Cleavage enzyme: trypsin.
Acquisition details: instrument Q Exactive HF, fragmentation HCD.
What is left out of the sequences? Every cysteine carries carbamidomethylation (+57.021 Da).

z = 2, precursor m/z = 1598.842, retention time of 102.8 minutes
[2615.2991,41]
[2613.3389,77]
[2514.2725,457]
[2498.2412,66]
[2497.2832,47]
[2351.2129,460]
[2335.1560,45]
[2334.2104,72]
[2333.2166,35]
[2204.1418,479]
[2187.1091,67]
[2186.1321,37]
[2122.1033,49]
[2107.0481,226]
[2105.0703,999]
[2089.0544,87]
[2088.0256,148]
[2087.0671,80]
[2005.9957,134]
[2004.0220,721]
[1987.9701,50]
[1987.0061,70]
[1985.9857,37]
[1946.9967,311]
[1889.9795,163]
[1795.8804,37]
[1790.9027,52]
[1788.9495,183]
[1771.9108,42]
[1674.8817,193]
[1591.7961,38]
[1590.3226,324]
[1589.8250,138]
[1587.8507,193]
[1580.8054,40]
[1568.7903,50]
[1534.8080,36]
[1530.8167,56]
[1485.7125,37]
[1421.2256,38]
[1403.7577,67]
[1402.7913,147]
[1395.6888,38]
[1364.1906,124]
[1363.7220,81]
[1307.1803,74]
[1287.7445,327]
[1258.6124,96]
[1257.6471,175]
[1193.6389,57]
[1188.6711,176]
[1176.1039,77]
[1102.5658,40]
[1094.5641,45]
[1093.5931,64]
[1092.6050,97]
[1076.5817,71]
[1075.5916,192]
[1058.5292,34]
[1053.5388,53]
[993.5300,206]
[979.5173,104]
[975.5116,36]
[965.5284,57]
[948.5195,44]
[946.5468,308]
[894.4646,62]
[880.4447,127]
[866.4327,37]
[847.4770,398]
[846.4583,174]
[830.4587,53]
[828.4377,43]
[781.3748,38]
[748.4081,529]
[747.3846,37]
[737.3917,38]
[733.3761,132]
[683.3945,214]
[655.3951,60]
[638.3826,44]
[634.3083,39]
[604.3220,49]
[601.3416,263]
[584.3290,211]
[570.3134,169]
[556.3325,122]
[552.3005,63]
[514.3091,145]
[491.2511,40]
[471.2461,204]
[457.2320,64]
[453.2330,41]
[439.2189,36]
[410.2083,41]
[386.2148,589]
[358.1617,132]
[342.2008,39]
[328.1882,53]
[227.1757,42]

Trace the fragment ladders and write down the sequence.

The neutral mass calculated from the precursor m/z 1598.842 and charge 2+ is 3195.669 Da.

Beginning at water plus a proton (19.018), read the y ions from the C-terminus:
y? 386.2148: +367.1970 = a gap, not read here
y? 514.3091: +128.0943 = K
y? 601.3416: +87.0325 = S
y? 748.4081: +147.0665 = F
y? 847.4770: +99.0689 = V
y? 946.5468: +99.0698 = V
y? 1075.5916: +129.0448 = E
y? 1188.6711: +113.0795 = L/I
y? 1287.7445: +99.0734 = V
y? 1402.7913: +115.0468 = D
y? 1788.9495: +386.1582 = a gap, not read here
y? 1889.9795: +101.0300 = T
y? 1946.9967: +57.0172 = G
y? 2004.0220: +57.0253 = G
y? 2105.0703: +101.0483 = T
y? 2204.1418: +99.0715 = V
y? 2351.2129: +147.0711 = F
y? 2514.2725: +163.0596 = Y
y? 2613.3389: +99.0664 = V
Taking the last y ion from MH+ leaves 583.34 = a gap, not read here

Starting from a proton (1.007), the b series reads from the N-terminus:
b2 227.1757: +226.1684 = a gap consistent with L/I + L/I
b4 471.2461: +244.0704 = possibly D + E, or M(+15.99) + P
b5 584.3290: +113.0829 = L/I
b6 683.3945: +99.0655 = V
b7 846.4583: +163.0638 = Y
b8 993.5300: +147.0717 = F
b9 1092.6050: +99.0750 = V
b10 1193.6389: +101.0339 = T

These singly charged ions give only part of the sequence: <gap 226.1684><gap 244.0704>LVYFVTGGT<gap 386.1582>DVLEVVFSK<gap 367.1970>. Mass does not tell L from I, so L stands for either.

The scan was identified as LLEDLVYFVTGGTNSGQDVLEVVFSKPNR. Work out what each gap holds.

226.1684 = LL (calculated 226.168)
244.0704 = ED (calculated 244.070)
386.1582 = NSGQ (calculated 386.155)
367.1970 = PNR (calculated 367.197)
The whole peptide comes to 3195.645 Da, against 3195.669 measured.

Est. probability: 0.99
What each peak is: b2 (227.1757), int(DLV) (328.1882), int(VLE) (342.2008), int(LED) (358.1617), y3 (386.2148), int(VYF) (410.2083), b4-H2O (453.2330), int(EDLV) (457.2320), b4 (471.2461), int(DLVY) (491.2511), y4 (514.3091), a5 (556.3325), b5 (584.3290), y5 (601.3416), b6 (683.3945), y6 (748.4081), b7-H2O (828.4377), y7-NH3 (830.4587), b7 (846.4583), y7 (847.4770), y8 (946.5468), b8-H2O (975.5116), b8 (993.5300), y9 (1075.5916), b9 (1092.6050), y21²⁺ (1102.5658), y22²⁺ (1176.1039), y10 (1188.6711), b10 (1193.6389), y23²⁺ (1257.6471), y11 (1287.7445), y24²⁺ (1307.1803), y25²⁺ (1363.7220), y12 (1402.7913), y26²⁺ (1421.2256), y13 (1530.8167), y14 (1587.8507), precursor-H2O²⁺ (1589.8250), precursor-NH3²⁺ (1590.3226), b15-H2O (1591.7961), y15 (1674.8817), y16-NH3 (1771.9108), y16 (1788.9495), y17 (1889.9795), y18 (1946.9967), y19-H2O (1985.9857), y19-NH3 (1987.0061), y19 (2004.0220), y20-H2O (2087.0671), y20-NH3 (2088.0256), y20 (2105.0703), b20 (2122.1033), y21-H2O (2186.1321), y21-NH3 (2187.1091), y21 (2204.1418), y22-H2O (2333.2166), y22-NH3 (2334.2104), y22 (2351.2129), y23 (2514.2725), y24 (2613.3389)